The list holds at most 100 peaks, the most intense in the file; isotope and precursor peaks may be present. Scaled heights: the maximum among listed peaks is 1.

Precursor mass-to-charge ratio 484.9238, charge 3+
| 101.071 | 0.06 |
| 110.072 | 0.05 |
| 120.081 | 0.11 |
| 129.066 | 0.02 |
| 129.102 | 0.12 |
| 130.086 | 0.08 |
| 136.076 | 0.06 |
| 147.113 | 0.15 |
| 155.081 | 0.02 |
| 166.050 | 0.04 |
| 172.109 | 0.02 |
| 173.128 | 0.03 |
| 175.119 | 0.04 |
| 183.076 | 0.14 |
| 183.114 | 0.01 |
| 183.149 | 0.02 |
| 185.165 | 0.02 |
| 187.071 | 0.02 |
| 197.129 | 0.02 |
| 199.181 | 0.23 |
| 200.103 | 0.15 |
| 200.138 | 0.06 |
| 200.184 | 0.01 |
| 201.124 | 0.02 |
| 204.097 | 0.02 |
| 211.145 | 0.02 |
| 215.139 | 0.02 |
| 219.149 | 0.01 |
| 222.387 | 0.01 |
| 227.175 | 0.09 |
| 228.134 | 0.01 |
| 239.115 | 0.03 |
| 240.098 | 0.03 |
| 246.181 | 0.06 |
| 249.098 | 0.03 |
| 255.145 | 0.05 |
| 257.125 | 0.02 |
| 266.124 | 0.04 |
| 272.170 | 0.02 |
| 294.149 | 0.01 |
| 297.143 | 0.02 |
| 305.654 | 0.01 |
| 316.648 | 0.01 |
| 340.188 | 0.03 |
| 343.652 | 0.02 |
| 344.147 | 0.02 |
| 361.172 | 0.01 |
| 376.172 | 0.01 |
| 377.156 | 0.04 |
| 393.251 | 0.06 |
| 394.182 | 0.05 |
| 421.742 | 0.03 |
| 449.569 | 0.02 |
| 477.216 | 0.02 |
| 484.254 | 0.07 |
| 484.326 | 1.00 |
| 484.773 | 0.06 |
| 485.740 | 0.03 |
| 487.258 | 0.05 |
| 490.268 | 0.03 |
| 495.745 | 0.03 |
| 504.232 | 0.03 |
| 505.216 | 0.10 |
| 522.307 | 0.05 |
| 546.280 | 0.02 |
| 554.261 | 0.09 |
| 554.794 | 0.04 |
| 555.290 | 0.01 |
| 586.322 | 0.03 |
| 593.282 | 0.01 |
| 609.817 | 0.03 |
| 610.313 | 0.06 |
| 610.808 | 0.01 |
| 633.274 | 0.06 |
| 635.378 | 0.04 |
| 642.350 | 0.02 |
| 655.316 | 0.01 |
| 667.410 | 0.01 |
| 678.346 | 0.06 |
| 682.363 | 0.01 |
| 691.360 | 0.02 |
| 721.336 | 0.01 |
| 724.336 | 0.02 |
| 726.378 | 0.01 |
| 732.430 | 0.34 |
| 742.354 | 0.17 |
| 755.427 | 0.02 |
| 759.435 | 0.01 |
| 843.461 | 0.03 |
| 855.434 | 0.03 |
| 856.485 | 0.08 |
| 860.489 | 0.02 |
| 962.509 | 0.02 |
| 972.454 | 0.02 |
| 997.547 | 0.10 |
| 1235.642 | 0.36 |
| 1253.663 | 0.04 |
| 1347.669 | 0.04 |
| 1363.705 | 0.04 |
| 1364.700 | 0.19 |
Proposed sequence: AQQQHQPLEFVK - 99%
Mods: none
Formula: C65H101N19O19
Calculated monoisotopic mass: 1451.7521 Da
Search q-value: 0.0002
Observed mass: 1451.750 Da
Order not shown by the fragments: L8-E9
Assignments: 101.07 = Imm-Q; 110.07 = Imm-H; 120.08 = Imm-F; 129.10 = y(1)-H2O; 130.09 = y(1)-NH3; 147.11 = y(1); 172.11 = a(2); 183.08 = b(2)-NH3; 183.15 = int PL-CO; 197.13 = y(3)^2; 200.10 = b(2); 211.15 = int PL; 246.18 = y(2); 257.13 = int QQ; 266.12 = int QH; 297.14 = b(5)^2; 340.19 = int PLE; 361.17 = b(6)^2; 393.25 = y(3); 394.18 = int QQH; 421.74 = y(7)-H2O^2; 487.26 = int PLEF; 490.27 = y(8)-H2O^2; 554.79 = y(9)-NH3^2; 586.32 = int PLEFV; 593.28 = b(5); 635.38 = y(5); 682.36 = y(11)-H2O^2; 691.36 = y(11)^2; 721.34 = b(6); 732.43 = y(6); 843.46 = y(7)-NH3; 860.49 = y(7); 997.55 = y(8); 1253.66 = y(10); 1363.71 = y(11)-H2O; 1364.70 = y(11)-NH3

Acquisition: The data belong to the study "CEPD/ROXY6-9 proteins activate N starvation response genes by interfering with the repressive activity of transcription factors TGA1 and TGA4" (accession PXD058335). Organism of origin: Arabidopsis thaliana. Experimental condition: strain: Col-0; material: root; treatment: biotin 150 µM, 1 h; extract: streptavidin pull-down of biotinylated proteins. Cleavage enzyme: trypsin. The spectra were recorded on Q Exactive HF. Peaks come from MaxQuant's processed lists, in which most multiply charged fragments are given as 1+.